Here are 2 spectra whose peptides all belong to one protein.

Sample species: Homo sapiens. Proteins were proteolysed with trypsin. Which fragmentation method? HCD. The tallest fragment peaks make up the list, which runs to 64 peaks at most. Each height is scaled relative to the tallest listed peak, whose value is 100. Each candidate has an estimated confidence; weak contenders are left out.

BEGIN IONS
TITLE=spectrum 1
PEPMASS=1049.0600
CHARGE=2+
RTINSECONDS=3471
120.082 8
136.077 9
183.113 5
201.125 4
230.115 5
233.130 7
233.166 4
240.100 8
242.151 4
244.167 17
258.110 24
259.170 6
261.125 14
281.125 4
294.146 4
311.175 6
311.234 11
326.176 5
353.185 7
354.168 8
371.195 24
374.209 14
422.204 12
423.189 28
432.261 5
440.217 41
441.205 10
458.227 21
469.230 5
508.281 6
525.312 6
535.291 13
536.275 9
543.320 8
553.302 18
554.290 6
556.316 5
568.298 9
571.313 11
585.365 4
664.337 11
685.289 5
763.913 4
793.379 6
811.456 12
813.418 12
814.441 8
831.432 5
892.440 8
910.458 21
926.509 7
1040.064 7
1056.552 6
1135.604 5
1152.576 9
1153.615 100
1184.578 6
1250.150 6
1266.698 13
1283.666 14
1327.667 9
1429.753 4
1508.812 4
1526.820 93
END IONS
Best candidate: QELSLPYLPSGTPELEVPK
ID confidence: probable
Fragment annotation:
  136.077 Imm-Y
  183.113 internal LS-H2O
  201.125 internal LS
  230.115 a_2
  233.130 internal PY-CO
  240.100 b_2-H2O
  244.167 y_2
  258.110 b_2
  261.125 internal PY
  353.185 b_3-H2O
  354.168 b_3-NH3
  371.195 b_3
  374.209 internal LPY
  440.217 b_4-H2O
  441.205 b_4-NH3
  458.227 b_4
  469.230 internal PELE
  543.320 a_5
  553.302 b_5-H2O
  554.290 b_5-NH3
  568.298 internal PELEV
  571.313 b_5
  585.365 y_5
  763.913 y_14++
  811.456 y_7
  813.418 b_7-H2O
  831.432 b_7
  926.509 b_8-H2O
  1040.064 precursor-H2O++
  1056.552 y_10
  1135.604 y_11-H2O
  1153.615 y_11
  1266.698 y_12
  1429.753 y_13
  1508.812 y_14-H2O
  1526.820 y_14

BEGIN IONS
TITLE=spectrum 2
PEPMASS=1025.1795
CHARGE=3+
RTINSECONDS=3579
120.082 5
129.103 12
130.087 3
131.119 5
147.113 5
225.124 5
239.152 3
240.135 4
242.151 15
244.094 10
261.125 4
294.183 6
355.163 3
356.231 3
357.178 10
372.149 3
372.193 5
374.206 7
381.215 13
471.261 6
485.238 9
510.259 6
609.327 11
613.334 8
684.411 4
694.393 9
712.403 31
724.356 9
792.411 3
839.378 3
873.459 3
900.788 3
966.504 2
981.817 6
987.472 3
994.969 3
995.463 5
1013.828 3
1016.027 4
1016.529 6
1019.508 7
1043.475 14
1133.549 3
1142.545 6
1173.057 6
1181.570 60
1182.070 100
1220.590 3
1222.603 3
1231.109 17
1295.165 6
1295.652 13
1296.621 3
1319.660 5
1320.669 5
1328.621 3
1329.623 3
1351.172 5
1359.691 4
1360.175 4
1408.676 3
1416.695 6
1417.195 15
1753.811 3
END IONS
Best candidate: IQDQKVPYIFRDNQWVGFDDVESFK
ID confidence: confident
Fragment annotation:
  120.082 Imm-F
  129.103 y_1-H2O
  130.087 y_1-NH3
  147.113 y_1
  225.124 b_2-NH3
  242.151 b_2
  244.094 internal QD
  261.125 internal PY
  294.183 y_2
  356.231 internal QKV
  357.178 b_3
  372.193 internal DQK
  381.215 y_3
  471.261 internal DQKV
  485.238 b_4
  510.259 y_4
  609.327 y_5
  613.334 b_5
  684.411 a_6
  694.393 b_6-H2O
  712.403 b_6
  724.356 y_6
  792.411 internal PYIFRD
  839.378 y_7
  873.459 b_14++
  966.504 b_15++
  994.969 y_16++
  995.463 y_16++ 13C
  1016.027 b_16++
  1016.529 b_16++ 13C
  1019.508 precursor-NH3+++
  1043.475 y_9
  1142.545 y_10
  1173.057 y_19-NH3++
  1181.570 y_19++
  1182.070 y_19++ 13C
  1231.109 y_20++
  1328.621 y_11
  1329.623 y_11 13C
  1416.695 y_23++
  1417.195 y_23++ 13C

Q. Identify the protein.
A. Chitotriosidase-1 (CHIT1, Q13231).

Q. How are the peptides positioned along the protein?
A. IQDQKVPYIFRDNQWVGFDDVESFK (317-341), QELSLPYLPSGTPELEVPK (383-401).

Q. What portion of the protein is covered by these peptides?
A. The peptides cover 44 of the 466 residues, i.e. 9%.